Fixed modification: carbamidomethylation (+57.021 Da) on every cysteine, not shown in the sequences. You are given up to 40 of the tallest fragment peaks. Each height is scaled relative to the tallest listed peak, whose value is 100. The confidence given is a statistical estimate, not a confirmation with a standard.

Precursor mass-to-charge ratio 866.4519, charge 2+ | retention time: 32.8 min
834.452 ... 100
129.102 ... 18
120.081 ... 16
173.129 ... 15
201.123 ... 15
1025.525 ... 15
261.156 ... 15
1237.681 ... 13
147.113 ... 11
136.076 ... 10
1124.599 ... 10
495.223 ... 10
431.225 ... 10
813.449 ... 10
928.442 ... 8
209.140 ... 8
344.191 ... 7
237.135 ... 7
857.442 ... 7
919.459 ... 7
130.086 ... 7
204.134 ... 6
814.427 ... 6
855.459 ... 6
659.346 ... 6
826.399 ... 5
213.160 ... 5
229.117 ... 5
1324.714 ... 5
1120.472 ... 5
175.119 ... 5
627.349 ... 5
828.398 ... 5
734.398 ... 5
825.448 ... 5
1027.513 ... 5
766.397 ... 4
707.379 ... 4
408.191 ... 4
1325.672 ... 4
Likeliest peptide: SIVDELRPDVISM[+15.9949]GGK, firm
Modified residues: oxidation on M13
Elemental formula: C73H126N20O26S
Mass error: +1.1 ppm
Explained intensity: 79%
Bonds covered: 10 of 15
From protein: Small ribosomal subunit protein RACK1 (pdam_00018642, A0A3M6UDV1)
Residues whose order the peaks leave open: S1-I2, V3-D4, E5-R7, P8-D9
Fragment matches: 147.113 = y1, 204.134 = y2, 261.156 = y3, 408.191 = y4, 495.223 = y5, 707.379 = y7, 919.459 = y9, 659.346 = y12 2+, 766.397 = y14 2+, 201.123 = b2, 813.449 = b7, 1025.525 = b9, 1124.599 = b10, 1237.681 = b11, 1324.714 = b12, 129.102 = y1-H2O, 130.086 = y1-NH3, 344.191 = y4-CH4SO, 431.225 = y5-CH4SO, 855.459 = y9-CH4SO, 627.349 = y12-CH4SO 2+, 734.398 = y14-CH4SO 2+, 814.427 = y15-NH3 2+, 173.129 = a2, 834.452 = p-CH4SO 2+, 857.442 = p-H2O 2+, 213.160 = internal IV

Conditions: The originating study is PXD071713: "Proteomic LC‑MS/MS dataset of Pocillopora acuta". The sample originates from Pocillopora acuta. The sample: material: whole larvae (pool of 10); time: stage 4 settler. The digesting enzyme was trypsin. Measured on Q Exactive HF (HCD).